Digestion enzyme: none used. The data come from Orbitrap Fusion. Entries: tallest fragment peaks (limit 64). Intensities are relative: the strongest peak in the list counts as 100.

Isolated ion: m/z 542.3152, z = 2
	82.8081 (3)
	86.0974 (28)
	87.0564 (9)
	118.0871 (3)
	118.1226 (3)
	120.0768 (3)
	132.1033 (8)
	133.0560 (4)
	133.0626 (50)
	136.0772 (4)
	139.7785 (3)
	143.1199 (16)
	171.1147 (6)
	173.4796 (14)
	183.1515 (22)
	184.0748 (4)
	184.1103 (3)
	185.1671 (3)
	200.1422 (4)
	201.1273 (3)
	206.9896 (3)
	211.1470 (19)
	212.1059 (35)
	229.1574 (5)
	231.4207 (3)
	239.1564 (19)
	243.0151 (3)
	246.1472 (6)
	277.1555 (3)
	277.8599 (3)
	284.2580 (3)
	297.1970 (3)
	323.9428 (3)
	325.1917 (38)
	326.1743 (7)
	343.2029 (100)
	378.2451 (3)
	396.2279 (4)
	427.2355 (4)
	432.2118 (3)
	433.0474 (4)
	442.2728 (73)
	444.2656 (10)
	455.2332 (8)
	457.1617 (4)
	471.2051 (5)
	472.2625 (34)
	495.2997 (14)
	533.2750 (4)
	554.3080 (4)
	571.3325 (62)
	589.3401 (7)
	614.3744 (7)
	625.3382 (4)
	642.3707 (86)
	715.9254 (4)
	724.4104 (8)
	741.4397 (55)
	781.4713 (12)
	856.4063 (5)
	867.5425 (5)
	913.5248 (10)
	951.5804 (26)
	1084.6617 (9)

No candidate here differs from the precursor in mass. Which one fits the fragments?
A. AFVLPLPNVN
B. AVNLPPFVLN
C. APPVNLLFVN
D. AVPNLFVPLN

Candidate D, AVPNLFVPLN.

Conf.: very strong
Peaks accounted for: 133.0626 -> y1 | 246.1472 -> y2 | 343.2029 -> y3 | 442.2728 -> y4 | 589.3401 -> y5 | 913.5248 -> y8 | 171.1147 -> b2 | 495.2997 -> b5 | 642.3707 -> b6 | 741.4397 -> b7 | 951.5804 -> b9 | 325.1917 -> y3-H2O | 326.1743 -> y3-NH3 | 625.3382 -> b6-NH3 | 724.4104 -> b7-NH3 | 143.1199 -> a2 | 614.3744 -> a6 | 183.1515 -> int(PL-CO) | 184.1103 -> int(PN-CO) | 211.1470 -> int(PL) | 212.1059 -> int(PN) | 472.2625 -> int(PNLF) | 571.3325 -> int(PNLFV) | 86.0974 -> imm(L/I) | 87.0564 -> imm(N)